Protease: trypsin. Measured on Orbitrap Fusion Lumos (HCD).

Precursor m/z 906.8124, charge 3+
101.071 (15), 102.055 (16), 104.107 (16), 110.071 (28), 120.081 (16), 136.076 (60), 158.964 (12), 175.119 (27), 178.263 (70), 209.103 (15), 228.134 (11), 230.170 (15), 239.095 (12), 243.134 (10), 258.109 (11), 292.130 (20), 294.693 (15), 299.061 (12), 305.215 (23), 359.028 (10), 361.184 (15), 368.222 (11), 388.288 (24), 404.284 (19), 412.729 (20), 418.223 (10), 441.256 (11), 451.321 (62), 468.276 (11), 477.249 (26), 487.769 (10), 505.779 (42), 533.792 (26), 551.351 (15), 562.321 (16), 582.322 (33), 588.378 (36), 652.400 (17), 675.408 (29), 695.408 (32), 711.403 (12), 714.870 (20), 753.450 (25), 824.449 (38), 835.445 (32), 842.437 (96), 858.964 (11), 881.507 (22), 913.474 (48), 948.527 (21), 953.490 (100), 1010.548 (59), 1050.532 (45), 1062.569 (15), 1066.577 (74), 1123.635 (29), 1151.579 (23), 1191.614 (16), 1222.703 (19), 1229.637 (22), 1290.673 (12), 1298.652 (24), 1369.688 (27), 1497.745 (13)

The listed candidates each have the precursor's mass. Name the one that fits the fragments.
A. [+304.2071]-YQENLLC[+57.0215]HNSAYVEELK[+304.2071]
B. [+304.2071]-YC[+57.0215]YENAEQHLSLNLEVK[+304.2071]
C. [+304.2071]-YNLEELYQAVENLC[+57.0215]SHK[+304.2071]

Option C. b and y ions that find a matching peak: 2 for A, 2 for B and 17 for C.

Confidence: very high
Explained peaks:
m/z 451.32: y1 +K[+304.2071]
m/z 588.38: y2 +H
m/z 294.69: y2^2+
m/z 675.41: y3 +S
m/z 835.45: y4 +C[+57.0215]
m/z 418.22: y4^2+
m/z 948.53: y5 +L
m/z 1062.57: y6 +N
m/z 1191.61: y7 +E
m/z 1290.67: y8 +V
m/z 468.28: b1 +[+304.2071]-Y
m/z 582.32: b2 +N
m/z 695.41: b3 +L
m/z 824.45: b4 +E
m/z 953.49: b5 +E
m/z 1066.58: b6 +L
m/z 1229.64: b7 +Y
m/z 101.07: Q immonium
m/z 102.06: E immonium
m/z 110.07: H immonium
m/z 136.08: Y immonium
m/z 305.22: whole tag